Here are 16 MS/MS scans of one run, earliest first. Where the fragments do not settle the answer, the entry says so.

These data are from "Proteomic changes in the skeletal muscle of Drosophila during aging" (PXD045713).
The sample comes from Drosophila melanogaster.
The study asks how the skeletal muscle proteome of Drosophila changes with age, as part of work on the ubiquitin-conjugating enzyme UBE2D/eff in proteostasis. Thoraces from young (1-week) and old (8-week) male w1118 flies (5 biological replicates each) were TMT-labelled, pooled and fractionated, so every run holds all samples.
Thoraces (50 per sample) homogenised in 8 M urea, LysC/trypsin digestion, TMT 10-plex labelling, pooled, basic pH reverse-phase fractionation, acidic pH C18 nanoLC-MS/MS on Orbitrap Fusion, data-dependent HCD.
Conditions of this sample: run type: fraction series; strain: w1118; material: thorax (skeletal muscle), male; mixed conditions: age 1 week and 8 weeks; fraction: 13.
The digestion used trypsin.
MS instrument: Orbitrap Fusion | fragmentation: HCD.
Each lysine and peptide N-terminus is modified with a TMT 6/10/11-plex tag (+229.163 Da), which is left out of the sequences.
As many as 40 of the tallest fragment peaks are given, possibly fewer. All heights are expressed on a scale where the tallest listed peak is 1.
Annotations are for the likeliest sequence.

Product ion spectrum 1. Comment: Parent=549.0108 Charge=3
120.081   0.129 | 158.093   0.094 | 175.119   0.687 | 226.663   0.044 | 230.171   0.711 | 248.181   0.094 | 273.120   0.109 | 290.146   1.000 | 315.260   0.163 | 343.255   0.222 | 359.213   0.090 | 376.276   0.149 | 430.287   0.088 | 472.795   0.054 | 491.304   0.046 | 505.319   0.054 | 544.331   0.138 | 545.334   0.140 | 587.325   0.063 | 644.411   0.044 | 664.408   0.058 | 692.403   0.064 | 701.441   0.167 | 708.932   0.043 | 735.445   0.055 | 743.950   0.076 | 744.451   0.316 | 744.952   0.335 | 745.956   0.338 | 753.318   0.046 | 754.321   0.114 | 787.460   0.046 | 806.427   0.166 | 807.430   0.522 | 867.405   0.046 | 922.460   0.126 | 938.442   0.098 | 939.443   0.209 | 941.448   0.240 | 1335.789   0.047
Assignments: 230.171 is tag ion, 359.213 is b1, 376.276 is y1, 430.287 is a2, 472.795 is b4(2+), 505.319 is y2, 587.325 is b3, 701.441 is y4
Putative IDs:
#1 EVEKPVEK, fairly confident, 90%

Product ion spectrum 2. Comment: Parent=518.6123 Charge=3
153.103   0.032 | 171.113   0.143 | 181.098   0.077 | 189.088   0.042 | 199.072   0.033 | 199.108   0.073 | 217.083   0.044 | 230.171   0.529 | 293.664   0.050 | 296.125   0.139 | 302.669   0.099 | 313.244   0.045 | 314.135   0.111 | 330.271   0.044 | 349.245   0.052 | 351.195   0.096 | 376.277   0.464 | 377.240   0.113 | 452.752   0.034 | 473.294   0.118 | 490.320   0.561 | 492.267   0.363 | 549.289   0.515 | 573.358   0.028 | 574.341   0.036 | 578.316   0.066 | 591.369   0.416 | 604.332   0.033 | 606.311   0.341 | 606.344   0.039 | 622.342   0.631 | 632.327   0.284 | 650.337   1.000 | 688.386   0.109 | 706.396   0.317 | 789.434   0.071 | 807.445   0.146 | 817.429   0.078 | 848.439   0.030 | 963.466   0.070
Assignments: 171.113 is int(TP-CO), 181.098 is int(TP-H2O), 189.088 is int(TD-CO), 199.072 is int(TD-H2O), 199.108 is int(TP), 217.083 is int(TD), 230.171 is tag ion, 296.125 is int(PTD-H2O), 314.135 is int(PTD), 349.245 is a1, 376.277 is y1, 377.240 is b1, 452.752 is y6(2+), 473.294 is y2-NH3, 490.320 is y2, 492.267 is b2, 549.289 is b3, 573.358 is y3-H2O, 574.341 is y3-NH3, 591.369 is y3, 622.342 is a4, 632.327 is b4-H2O, 650.337 is b4, 688.386 is y4-H2O, 706.396 is y4, 789.434 is y5-H2O, 807.445 is y5, 848.439 is b6, 963.466 is b7
Putative IDs:
#1 FDGTPTDTNK, confident, 99%

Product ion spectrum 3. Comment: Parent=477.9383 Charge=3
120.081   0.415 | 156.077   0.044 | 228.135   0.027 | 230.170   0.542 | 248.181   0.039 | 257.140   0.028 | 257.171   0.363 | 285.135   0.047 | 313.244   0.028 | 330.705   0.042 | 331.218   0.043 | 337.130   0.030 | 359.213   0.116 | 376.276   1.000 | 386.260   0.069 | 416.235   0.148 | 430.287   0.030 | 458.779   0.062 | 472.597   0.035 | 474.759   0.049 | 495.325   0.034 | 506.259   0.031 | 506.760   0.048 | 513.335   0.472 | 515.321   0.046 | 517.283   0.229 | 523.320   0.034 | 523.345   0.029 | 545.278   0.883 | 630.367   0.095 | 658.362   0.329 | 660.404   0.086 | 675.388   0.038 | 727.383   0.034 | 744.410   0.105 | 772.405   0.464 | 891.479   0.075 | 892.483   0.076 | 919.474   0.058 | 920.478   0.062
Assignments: 120.081 is F immonium, 228.135 is int(LN), 230.170 is tag ion, 257.140 is int(FH-CO), 257.171 is y2(2+), 285.135 is int(FH), 330.705 is y3(2+), 331.218 is a1, 359.213 is b1, 376.276 is y1, 416.235 is b2, 495.325 is y2-H2O, 513.335 is y2, 517.283 is a3, 545.278 is b3, 630.367 is a4, 658.362 is b4, 660.404 is y3, 744.410 is a5, 772.405 is b5, 891.479 is a6, 892.483 is a6 isotope, 919.474 is b6, 920.478 is b6 isotope
Putative IDs:
#1 EGELNFHK, confident, 99%

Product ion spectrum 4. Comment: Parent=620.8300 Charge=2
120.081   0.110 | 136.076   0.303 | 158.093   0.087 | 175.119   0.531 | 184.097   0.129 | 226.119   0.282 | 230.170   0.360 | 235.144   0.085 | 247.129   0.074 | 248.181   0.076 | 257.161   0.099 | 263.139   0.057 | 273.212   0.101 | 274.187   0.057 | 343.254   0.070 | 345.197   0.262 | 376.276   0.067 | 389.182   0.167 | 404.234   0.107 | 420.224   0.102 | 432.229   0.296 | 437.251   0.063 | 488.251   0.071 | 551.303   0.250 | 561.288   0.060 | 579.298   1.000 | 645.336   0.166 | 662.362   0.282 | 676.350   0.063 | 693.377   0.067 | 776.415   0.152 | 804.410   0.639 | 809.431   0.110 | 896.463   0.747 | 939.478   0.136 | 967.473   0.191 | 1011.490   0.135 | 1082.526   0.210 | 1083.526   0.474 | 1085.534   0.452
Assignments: 120.081 is F immonium, 136.076 is Y immonium, 158.093 is y1-NH3, 175.119 is y1, 226.119 is int(PQ), 230.170 is tag ion, 235.144 is int(YV-CO), 257.161 is y2-NH3, 263.139 is int(YV), 274.187 is y2, 345.197 is b1, 389.182 is int(PQY), 404.234 is a2, 420.224 is y3-NH3, 432.229 is b2, 437.251 is y3, 488.251 is int(PQYV), 551.303 is a3, 561.288 is b3-H2O, 579.298 is b3, 645.336 is y5-NH3, 662.362 is y5, 676.350 is b4, 776.415 is a5, 804.410 is b5, 809.431 is y6, 896.463 is y7, 939.478 is a6, 967.473 is b6
Putative IDs:
#1 DSFPQYVR, confident, 99%

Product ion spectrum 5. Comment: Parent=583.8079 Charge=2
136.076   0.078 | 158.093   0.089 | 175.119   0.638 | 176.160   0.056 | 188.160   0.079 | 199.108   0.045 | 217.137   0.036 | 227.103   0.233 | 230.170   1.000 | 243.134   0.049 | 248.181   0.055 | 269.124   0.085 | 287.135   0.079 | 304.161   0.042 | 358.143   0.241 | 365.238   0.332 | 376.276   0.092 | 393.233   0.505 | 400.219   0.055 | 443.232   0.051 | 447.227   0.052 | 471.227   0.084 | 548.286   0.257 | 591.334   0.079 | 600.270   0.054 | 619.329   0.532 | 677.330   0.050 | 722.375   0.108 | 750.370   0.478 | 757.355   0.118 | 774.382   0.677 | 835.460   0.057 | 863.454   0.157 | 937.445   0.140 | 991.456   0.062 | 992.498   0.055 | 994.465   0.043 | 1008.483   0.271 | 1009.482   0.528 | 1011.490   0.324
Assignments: 136.076 is Y immonium, 158.093 is y1-NH3, 175.119 is y1, 199.108 is int(PE-CO), 227.103 is int(PE), 230.170 is tag ion, 243.134 is int(LE), 287.135 is y2-NH3, 304.161 is y2, 358.143 is int(PEM), 365.238 is a1, 393.233 is b1, 400.219 is y3-NH3, 471.227 is int(PEML), 548.286 is y4, 591.334 is a3, 600.270 is int(PEMLE), 619.329 is b3, 677.330 is y5, 722.375 is a4, 750.370 is b4, 757.355 is y6-NH3, 774.382 is y6, 835.460 is a5, 863.454 is b5, 992.498 is b6
Putative IDs:
#1 YPEMLER, confident, 99%

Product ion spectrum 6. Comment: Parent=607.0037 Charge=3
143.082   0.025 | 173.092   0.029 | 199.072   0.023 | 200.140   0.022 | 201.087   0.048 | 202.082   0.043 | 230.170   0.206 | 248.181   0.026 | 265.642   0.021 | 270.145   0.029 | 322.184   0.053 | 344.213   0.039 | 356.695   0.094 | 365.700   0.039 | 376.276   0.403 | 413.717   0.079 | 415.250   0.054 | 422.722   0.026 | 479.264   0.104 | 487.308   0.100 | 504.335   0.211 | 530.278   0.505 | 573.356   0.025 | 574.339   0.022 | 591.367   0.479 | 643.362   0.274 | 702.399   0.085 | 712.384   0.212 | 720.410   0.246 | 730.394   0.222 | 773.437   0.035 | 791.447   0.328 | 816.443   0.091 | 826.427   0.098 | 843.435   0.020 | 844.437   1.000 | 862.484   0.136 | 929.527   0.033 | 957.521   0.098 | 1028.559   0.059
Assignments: 230.170 is tag ion, 376.276 is y1, 487.308 is y3-NH3, 504.335 is y3, 573.356 is y4-H2O, 574.339 is y4-NH3, 591.367 is y4, 816.443 is a7, 826.427 is b7-H2O, 844.437 is b7, 862.484 is y7, 929.527 is a8, 957.521 is b8
Putative IDs:
#1 SQPAGSSLPSSSAGK, fairly confident, 90%

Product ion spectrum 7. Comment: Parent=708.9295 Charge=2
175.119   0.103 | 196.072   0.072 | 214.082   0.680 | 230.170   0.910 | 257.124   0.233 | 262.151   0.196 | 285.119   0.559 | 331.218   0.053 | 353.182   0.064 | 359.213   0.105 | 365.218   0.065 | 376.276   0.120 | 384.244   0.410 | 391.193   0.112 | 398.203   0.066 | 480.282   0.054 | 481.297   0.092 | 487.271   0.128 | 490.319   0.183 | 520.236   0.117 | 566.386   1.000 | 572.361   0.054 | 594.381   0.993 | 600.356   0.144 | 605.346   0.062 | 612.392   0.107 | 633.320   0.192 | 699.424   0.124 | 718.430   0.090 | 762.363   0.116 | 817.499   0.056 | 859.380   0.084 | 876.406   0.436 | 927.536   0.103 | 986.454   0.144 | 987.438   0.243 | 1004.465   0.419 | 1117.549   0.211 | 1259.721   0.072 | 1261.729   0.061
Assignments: 230.170 is tag ion, 331.218 is a1, 359.213 is b1, 376.276 is y1, 487.271 is b2, 490.319 is y2, 572.361 is a3, 600.356 is b3, 605.346 is y3, 699.424 is b4, 718.430 is y4, 817.499 is y5, 927.536 is b6
Putative IDs:
#1 EQLVLDNK, fairly confident, 90%

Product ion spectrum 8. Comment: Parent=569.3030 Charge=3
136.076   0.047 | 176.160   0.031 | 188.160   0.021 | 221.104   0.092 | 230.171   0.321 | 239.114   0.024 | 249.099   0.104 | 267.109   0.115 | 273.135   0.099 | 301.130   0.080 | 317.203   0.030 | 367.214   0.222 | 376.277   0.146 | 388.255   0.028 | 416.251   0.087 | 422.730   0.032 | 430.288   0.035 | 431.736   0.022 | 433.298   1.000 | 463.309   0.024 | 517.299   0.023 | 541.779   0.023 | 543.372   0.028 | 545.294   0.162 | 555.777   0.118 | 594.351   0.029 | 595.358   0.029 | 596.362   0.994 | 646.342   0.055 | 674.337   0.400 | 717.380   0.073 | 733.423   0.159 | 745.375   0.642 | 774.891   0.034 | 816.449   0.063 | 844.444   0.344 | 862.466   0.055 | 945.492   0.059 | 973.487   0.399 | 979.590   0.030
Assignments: 136.076 is Y immonium, 230.171 is tag ion, 239.114 is int(EH-CO), 249.099 is int(EH-H2O), 267.109 is int(EH), 273.135 is int(HY-CO), 301.130 is int(HY), 367.214 is y4(2+), 376.277 is y1, 388.255 is a1, 416.251 is b1, 422.730 is y5-H2O(2+), 431.736 is y5(2+), 433.298 is y2, 517.299 is a2, 545.294 is b2, 555.777 is b7(2+), 596.362 is y3, 646.342 is a3, 674.337 is b3, 717.380 is a4, 733.423 is y4, 745.375 is b4, 816.449 is a5, 844.444 is b5, 862.466 is y5, 945.492 is a6, 973.487 is b6
Putative IDs:
#1 WEEAVEHYGK, confident, 99%

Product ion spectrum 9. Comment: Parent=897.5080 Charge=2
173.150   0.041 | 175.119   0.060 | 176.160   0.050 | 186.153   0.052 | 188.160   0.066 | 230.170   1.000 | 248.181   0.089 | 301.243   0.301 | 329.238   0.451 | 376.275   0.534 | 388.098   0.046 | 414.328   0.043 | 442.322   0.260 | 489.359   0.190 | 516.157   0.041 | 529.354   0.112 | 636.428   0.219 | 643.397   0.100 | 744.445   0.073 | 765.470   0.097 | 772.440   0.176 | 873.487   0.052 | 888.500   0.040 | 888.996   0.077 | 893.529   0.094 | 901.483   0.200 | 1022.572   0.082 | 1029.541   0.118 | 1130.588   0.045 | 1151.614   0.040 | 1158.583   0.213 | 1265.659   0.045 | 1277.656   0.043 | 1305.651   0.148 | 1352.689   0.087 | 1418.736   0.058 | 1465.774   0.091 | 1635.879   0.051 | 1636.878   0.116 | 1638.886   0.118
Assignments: 230.170 is tag ion, 301.243 is a1, 329.238 is b1, 376.275 is y1, 414.328 is a2, 442.322 is b2, 489.359 is y2, 529.354 is b3, 636.428 is y3, 643.397 is b4, 744.445 is a5, 765.470 is y4, 772.440 is b5, 873.487 is a6, 888.500 is precursor-H2O(2+), 888.996 is precursor-NH3(2+), 893.529 is y5, 901.483 is b6, 1022.572 is y6, 1029.541 is b7, 1130.588 is a8, 1151.614 is y7, 1158.583 is b8, 1265.659 is y8, 1277.656 is a9, 1305.651 is b9, 1352.689 is y9, 1418.736 is b10, 1465.774 is y10
Putative IDs:
#1 VLSNEEQEFIK, confident, 99%

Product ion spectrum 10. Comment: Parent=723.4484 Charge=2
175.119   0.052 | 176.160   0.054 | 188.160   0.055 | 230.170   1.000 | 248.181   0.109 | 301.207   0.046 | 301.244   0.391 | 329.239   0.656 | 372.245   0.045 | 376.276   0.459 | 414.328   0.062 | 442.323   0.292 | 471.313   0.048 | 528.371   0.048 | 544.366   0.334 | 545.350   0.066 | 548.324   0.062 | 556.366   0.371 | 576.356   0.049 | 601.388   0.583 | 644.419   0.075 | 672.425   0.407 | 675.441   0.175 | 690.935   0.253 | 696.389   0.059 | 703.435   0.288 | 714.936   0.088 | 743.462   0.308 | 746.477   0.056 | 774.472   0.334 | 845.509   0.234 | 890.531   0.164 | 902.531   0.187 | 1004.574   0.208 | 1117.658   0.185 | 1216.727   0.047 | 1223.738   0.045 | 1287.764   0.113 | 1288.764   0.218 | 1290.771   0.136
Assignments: 230.170 is tag ion, 301.244 is a1, 329.239 is b1, 376.276 is y1, 414.328 is a2, 442.323 is b2, 528.371 is a3, 544.366 is y3, 556.366 is b3, 601.388 is y4, 672.425 is y5, 675.441 is a4, 703.435 is b4, 714.936 is precursor-NH3(2+), 743.462 is y6, 746.477 is a5, 774.472 is b5, 845.509 is b6, 890.531 is y7, 902.531 is b7, 1004.574 is y8, 1117.658 is y9
Putative IDs:
#1 VINFAAGPAK, confident, 99%

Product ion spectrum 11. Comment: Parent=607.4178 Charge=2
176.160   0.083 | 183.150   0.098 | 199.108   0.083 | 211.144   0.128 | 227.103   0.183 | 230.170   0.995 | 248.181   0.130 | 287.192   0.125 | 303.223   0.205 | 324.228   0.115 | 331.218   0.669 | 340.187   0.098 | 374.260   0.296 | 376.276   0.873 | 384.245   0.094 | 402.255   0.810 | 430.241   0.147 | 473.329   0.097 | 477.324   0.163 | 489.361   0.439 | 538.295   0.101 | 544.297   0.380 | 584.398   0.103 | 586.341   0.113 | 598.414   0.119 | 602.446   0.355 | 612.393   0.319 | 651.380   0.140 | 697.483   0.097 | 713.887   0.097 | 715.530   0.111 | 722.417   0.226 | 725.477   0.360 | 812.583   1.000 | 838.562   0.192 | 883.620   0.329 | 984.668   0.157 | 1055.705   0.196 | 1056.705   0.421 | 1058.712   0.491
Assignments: no assignments
Putative IDs: no confident match

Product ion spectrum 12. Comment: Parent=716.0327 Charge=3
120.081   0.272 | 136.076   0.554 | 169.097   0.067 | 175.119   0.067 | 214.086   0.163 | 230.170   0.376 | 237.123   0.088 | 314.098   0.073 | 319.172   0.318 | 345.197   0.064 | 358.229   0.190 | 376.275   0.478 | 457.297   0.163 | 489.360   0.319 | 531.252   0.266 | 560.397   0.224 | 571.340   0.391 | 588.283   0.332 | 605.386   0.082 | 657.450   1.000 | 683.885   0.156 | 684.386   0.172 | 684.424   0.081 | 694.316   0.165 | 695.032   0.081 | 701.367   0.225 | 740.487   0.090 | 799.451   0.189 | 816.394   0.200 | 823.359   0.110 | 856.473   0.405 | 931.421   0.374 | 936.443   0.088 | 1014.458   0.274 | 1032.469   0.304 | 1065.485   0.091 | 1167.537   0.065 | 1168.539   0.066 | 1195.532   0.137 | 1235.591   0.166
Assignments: 120.081 is F immonium, 136.076 is Y immonium, 169.097 is int(PA), 230.170 is tag ion, 345.197 is b1, 376.275 is y1, 489.360 is y2, 560.397 is y3, 588.283 is b3, 657.450 is y4, 701.367 is b4, 740.487 is y5-CH4SO, 816.394 is b5, 931.421 is b6, 1014.458 is b7-H2O, 1032.469 is b7, 1167.537 is a8, 1168.539 is a8 isotope, 1195.532 is b8
Putative IDs:
#1 DNEIDDTYFM(+15.99)PALK, confident, 99%

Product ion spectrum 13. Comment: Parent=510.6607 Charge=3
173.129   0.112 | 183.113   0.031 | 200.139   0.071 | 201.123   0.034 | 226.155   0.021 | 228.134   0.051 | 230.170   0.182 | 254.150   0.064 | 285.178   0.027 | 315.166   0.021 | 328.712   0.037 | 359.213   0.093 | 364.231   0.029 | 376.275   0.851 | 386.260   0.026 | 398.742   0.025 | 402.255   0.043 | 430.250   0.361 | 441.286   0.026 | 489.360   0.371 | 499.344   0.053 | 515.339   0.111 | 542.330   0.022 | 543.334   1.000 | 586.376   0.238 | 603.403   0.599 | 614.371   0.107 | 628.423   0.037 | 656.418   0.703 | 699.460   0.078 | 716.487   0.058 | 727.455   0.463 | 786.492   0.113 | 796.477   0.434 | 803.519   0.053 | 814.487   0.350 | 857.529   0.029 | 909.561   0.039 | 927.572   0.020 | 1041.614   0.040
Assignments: 173.129 is int(SL-CO), 183.113 is int(SL-H2O), 200.139 is int(LN-CO), 201.123 is int(SL), 228.134 is int(LN), 230.170 is tag ion, 315.166 is int(SLN), 359.213 is b1, 376.275 is y1, 402.255 is a2, 430.250 is b2, 489.360 is y2, 515.339 is a3, 543.334 is b3, 603.403 is y3, 628.423 is a4, 656.418 is b4, 699.460 is y4-NH3, 716.487 is y4, 727.455 is b5, 786.492 is y5-NH3, 796.477 is b6-H2O, 803.519 is y5, 814.487 is b6, 857.529 is y6-NH3, 909.561 is b7-H2O, 927.572 is b7, 1041.614 is b8
Putative IDs:
#1 EAILASLNIK, confident, 99%

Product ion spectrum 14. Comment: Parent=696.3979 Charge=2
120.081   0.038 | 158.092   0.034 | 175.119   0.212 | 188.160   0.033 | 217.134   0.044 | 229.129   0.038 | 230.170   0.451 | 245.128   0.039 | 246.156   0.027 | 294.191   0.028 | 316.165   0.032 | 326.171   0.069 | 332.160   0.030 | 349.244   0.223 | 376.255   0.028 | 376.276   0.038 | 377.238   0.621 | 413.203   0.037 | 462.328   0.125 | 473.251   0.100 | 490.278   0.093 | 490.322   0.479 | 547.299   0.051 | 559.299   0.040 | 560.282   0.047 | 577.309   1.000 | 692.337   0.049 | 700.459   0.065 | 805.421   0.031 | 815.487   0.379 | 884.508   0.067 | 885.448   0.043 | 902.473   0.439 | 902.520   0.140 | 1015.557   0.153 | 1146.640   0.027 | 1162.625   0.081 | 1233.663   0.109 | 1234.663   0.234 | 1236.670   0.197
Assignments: 120.081 is F immonium, 158.092 is y1-NH3, 175.119 is y1, 217.134 is int(PF-CO), 229.129 is y2-NH3, 230.170 is tag ion, 245.128 is int(PF), 246.156 is y2, 316.165 is int(PFA), 326.171 is int(PLD), 332.160 is int(SPF), 349.244 is a1, 377.238 is b1, 413.203 is int(PLDS), 462.328 is a2, 473.251 is y4-NH3, 490.278 is y4, 490.322 is b2, 559.299 is y5-H2O, 560.282 is y5-NH3, 577.309 is y5, 692.337 is y6, 700.459 is b4, 805.421 is y7, 815.487 is b5, 884.508 is b6-H2O, 885.448 is y8-NH3, 902.473 is y8, 902.520 is b6, 1015.557 is y9, 1146.640 is b8
Putative IDs:
#1 FLPLDSPFAR, confident, 99%

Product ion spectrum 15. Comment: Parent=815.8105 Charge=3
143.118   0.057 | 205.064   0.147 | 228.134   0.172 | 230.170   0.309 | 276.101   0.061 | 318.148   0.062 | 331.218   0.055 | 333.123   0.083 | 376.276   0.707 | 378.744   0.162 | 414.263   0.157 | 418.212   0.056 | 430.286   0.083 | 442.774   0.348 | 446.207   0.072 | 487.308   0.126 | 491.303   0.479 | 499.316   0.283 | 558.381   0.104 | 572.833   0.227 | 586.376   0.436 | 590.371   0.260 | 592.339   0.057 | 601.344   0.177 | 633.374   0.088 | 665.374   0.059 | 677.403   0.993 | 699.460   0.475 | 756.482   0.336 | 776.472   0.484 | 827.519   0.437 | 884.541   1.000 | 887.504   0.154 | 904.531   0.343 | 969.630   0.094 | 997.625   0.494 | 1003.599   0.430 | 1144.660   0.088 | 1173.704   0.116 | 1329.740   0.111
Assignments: 205.064 is int(M(+15.99)G), 228.134 is int(VQ), 230.170 is tag ion, 276.101 is int(M(+15.99)GA), 318.148 is int(GLM(+15.99)), 331.218 is b1, 333.123 is int(M(+15.99)GAG), 376.276 is y1, 430.286 is b2, 487.308 is b3, 491.303 is y2, 558.381 is a4, 586.376 is b4, 590.371 is y3, 677.403 is y4, 699.460 is b5, 756.482 is b6, 776.472 is y5, 827.519 is b7, 884.541 is b8, 887.504 is y6-NH3, 904.531 is y6, 969.630 is a9, 997.625 is b9, 1003.599 is y7, 1144.660 is b10, 1173.704 is y9, 1329.740 is b13
Putative IDs:
#1 TVGVLGAGLM(+15.99)GAGIVQVSVDK, confident, 99%

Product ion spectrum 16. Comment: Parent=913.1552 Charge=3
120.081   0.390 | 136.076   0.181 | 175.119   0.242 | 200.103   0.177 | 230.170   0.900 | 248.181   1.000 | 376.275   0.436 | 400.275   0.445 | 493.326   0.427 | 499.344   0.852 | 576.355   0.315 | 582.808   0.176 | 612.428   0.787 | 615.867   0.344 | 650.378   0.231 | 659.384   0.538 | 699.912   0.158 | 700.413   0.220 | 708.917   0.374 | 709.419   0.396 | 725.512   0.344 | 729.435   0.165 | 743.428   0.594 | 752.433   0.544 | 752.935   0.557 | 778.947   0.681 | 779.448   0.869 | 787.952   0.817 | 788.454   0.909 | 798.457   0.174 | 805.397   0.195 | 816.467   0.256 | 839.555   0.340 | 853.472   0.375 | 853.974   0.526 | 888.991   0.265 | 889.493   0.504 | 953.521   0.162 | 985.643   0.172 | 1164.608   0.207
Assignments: 230.170 is tag ion, 493.326 is b5(2+), 615.867 is b7(2+), 650.378 is b8-H2O(2+), 659.384 is b8(2+), 699.912 is b9-H2O(2+), 700.413 is b9-H2O(2+) isotope, 708.917 is b9(2+), 709.419 is b9(2+) isotope, 743.428 is b10-H2O(2+), 752.433 is b10(2+), 752.935 is b10(2+) isotope, 778.947 is b11-H2O(2+), 779.448 is b11-H2O(2+) isotope, 787.952 is b11(2+), 788.454 is b11(2+) isotope, 853.472 is b12(2+), 853.974 is b12(2+) isotope, 888.991 is b13(2+), 889.493 is b13(2+) isotope, 985.643 is b5
Putative IDs:
#1 KLGIDMNSVSAMAQSGLMAQGVA, fairly confident, 90%